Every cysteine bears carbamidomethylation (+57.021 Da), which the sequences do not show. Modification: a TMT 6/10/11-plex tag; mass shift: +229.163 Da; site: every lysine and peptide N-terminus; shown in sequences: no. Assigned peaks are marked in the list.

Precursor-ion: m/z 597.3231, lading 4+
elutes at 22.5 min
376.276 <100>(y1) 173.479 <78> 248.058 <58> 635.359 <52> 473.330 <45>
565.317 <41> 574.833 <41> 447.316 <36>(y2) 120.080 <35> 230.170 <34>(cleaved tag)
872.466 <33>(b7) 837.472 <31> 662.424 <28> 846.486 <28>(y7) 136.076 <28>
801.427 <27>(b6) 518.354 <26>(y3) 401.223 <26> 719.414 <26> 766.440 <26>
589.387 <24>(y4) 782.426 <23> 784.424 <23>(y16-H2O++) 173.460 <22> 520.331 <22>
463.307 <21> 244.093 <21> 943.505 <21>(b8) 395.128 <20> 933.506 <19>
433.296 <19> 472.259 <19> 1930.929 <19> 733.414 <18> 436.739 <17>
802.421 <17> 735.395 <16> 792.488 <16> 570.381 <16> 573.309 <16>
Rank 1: AQETAAAAAGQAQAAAADAAAK (fairly high)
Formula: C94[13C]8H170N28[15N]2O35; Calculated mass: 2385.2654 Da; Mass error: -0.9 ppm; Bond coverage: 8 of 21; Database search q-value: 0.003; Protein's organism: Chlamydomonas reinhardtii

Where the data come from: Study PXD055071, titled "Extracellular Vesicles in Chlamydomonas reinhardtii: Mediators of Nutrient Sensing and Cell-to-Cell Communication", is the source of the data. The sample is from Chlamydomonas reinhardtii. The sample was digested using trypsin. Mass spectrometer: Orbitrap Fusion. Fragmentation method: HCD.